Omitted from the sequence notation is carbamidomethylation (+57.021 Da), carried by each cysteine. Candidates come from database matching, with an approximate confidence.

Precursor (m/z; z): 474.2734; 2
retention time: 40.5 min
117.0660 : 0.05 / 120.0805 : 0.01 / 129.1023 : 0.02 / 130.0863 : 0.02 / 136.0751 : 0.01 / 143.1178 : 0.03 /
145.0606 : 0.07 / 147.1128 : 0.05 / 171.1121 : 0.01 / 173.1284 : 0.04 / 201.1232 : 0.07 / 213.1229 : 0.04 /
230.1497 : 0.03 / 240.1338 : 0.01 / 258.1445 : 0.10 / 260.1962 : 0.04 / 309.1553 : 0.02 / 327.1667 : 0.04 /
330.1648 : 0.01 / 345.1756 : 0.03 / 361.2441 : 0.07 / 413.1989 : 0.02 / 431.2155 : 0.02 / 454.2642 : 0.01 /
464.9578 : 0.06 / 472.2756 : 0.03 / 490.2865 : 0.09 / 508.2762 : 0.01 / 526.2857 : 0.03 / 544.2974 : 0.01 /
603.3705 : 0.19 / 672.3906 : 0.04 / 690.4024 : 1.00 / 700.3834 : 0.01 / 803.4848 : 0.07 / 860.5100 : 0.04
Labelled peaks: 117.07 = a2, 129.10 = y1-H2O, 130.09 = y1-NH3, 143.12 = internal GI-CO, 145.06 = b2, 147.11 = y1, 171.11 = internal GI, 173.13 = internal IS-CO, 201.12 = internal IS, 230.15 = a3, 240.13 = b3-H2O, 258.14 = b3, 260.20 = y2, 327.17 = b4-H2O, 330.16 = internal SLE, 345.18 = b4, 361.24 = y3, 431.22 = internal SLET, 472.28 = y4-H2O, 490.29 = y4, 603.37 = y5, 672.39 = y6-H2O, 690.40 = y6, 803.48 = y7, 860.51 = y8
Putative peptide: SGISLETLK
Reliability: confident, 99%
Lower-ranked matches: n/a
Modifications: none
Formula: C41H74N10O15
Mass error: -1.3 ppm
Explained intensity: 90%
Bonds covered: 8 of 8
Protein match: Histidine ammonia-lyase (HAL, P42357)
Position in protein: 223-231

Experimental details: The sample material stems from Homo sapiens. Acquired with HCD fragmentation.